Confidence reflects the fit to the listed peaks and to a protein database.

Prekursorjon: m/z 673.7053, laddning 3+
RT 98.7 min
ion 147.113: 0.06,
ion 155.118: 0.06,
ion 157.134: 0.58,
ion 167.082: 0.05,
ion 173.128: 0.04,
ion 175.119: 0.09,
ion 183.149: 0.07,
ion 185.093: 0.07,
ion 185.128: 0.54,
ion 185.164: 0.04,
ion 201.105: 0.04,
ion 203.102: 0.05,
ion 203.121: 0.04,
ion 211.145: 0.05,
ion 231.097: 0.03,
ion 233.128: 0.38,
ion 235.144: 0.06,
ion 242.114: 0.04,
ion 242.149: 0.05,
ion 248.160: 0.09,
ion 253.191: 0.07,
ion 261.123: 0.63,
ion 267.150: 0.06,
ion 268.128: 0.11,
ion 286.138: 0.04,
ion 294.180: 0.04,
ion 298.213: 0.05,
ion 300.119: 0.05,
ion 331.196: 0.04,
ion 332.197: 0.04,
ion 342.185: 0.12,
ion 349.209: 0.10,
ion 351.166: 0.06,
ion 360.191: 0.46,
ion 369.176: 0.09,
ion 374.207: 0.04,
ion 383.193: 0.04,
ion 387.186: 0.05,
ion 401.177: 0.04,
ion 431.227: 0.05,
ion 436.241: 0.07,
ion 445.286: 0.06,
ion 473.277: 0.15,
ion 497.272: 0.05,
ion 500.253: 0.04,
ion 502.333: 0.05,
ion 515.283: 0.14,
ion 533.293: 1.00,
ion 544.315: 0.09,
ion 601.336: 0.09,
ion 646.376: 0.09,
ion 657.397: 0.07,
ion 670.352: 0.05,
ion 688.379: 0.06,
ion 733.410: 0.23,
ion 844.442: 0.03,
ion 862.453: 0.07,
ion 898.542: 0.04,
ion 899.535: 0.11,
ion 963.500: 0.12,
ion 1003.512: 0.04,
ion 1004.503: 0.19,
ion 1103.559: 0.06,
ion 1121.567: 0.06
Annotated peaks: 147.113 y(1), 248.160 y(2), 349.209 y(3), 436.241 y(4), 533.293 y(5), 267.150 y(5)^2, 646.376 y(6), 733.410 y(7), 862.453 y(8), 963.500 y(9), 1121.567 y(11), 185.128 b(2), 298.213 b(3), 657.397 b(6), 898.542 b(8), 331.196 y(3)-H2O, 515.283 y(5)-H2O, 844.442 y(8)-H2O, 1103.559 y(11)-H2O, 157.134 a(2), 167.082 internal-PS-H2O, 183.149 internal-LP-CO, 185.093 internal-PS, 203.102 internal-TT, 211.145 internal-LP, 231.097 internal-TE, 233.128 internal-PY-CO, 242.149 internal-LQ, 261.123 internal-PY, 268.128 internal-PST-H2O, 286.138 internal-PST, 360.191 internal-PYV, 374.207 internal-LPY, 387.186 internal-PSTT, 473.277 internal-LPYV, 601.336 internal-PYVLQ
Assignment: ALLPYVLQSATESLPSTTK (firm)
Modified residues: none; Molecular formula: C91H151N21O30; Monoisotopic mass: 2018.0936 Da; Taxon: Priestia megaterium; Precursor neutral mass: 2018.094 Da

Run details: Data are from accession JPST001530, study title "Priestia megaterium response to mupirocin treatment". The biological material was derived from Priestia megaterium NBRC 15308 = ATCC 14581. Conditions of this sample: strain: NBRC 15308 (ATCC 14581). The digest was prepared with trypsin. Analysis was carried out on Q Exactive.